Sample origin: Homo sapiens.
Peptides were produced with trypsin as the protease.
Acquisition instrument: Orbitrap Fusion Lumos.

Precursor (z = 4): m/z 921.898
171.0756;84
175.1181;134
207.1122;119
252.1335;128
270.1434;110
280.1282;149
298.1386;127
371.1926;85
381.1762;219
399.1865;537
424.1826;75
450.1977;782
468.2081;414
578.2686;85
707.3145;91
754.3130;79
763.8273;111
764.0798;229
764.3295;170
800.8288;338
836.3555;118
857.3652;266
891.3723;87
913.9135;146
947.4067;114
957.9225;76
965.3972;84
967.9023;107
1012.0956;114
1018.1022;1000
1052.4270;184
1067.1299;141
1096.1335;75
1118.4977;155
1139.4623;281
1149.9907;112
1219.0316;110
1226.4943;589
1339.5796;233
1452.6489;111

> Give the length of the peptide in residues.
Length: 32 residues.

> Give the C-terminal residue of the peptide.
The residue is arginine (R).

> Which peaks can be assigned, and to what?
175.1181 y1+; 578.2686 y4+; 707.3145 y5+; 836.3555 y6+; 965.3972 y7+; 1052.4270 y8+; 1139.4623 y9+; 1226.4943 y10+; 1339.5796 y11+; 1452.6489 y12+; 967.9023 y16++; 1149.9907 y19++; 947.4067 y24+++; 1018.1022 y26+++; 1067.1299 y27+++; 1096.1335 y28+++; 298.1386 b3+; 399.1865 b4+; 280.1282 b3-H2O+; 381.1762 b4-H2O+; 468.2081 b5-H2O+; 171.0756 a2+; 270.1434 a3+; 371.1926 a4+

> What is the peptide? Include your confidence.
(pyro)-QSVTSFPDADAFHHQVHDDDLLSSSEEEC(cam)KDR
Estimated confidence: 0.99
Next best: n/a

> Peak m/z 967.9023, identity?
m/z 967.9023 is due to y16++, that is, the last 16 residues (HDDDLLSSSEEECKDR), charge 2+.

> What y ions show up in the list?
y1, y4, y5, y6, y7, y8, y9, y10, y11, y12, y16, y19, y24, y26, y27 and y28.

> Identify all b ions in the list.
b3 and b4.